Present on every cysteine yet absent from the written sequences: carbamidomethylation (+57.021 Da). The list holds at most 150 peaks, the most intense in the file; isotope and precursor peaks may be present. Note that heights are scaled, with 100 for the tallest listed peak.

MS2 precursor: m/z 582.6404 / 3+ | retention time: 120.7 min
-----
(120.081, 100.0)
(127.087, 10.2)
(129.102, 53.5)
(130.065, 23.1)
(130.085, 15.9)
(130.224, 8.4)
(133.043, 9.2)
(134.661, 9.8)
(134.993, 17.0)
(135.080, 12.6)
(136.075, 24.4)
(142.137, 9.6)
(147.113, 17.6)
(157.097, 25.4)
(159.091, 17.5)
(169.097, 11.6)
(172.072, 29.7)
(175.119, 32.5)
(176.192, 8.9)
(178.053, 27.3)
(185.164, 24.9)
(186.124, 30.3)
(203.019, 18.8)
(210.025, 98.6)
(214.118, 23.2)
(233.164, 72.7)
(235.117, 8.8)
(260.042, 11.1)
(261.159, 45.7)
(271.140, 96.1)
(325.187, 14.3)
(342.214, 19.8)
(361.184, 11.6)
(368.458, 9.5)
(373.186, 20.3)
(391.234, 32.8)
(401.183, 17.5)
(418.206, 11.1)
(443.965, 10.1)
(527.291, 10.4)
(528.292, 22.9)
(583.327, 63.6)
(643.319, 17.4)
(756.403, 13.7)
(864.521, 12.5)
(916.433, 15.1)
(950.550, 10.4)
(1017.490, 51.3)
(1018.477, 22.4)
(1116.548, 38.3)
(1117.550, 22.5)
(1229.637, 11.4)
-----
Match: VGNVFIVTCIDHPFK
Conf.: very strong, 99%
Formula: C81H124N20O21S | Theoretical neutral mass: 1744.8971 Da | Mass error: +1.3 ppm | Share of listed intensity explained: 57% | Protein match: Ribosomal protein L30 ferredoxin-like fold domain-containing protein (LtaPh_0408300, A0A640K8G1) | Protein positions: 142-156
Peaks accounted for: 120.081 -> immonium F, 129.102 -> a2, 130.085 -> y1-NH3, 133.043 -> immonium C(cam), 147.113 -> y1, 157.097 -> b2, 172.072 -> GN internal, 186.124 -> NV-CO internal, 214.118 -> NV internal, 233.164 -> FI-CO internal, 235.117 -> HP internal, 261.159 -> FI internal, 271.140 -> b3, 361.184 -> NVF internal, 391.234 -> y3, 418.206 -> GNVF internal, 528.292 -> y4, 643.319 -> y5, 756.403 -> y6, 916.433 -> y7, 1017.490 -> y8, 1116.548 -> y9, 1117.550 -> y9 M+1, 1229.637 -> y10

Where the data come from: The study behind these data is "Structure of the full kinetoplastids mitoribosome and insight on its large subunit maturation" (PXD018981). The study's record names Leishmania tarentolae and Trypanosoma cruzi cruzi. Digest: trypsin. Spectra were recorded on Q Exactive using HCD fragmentation.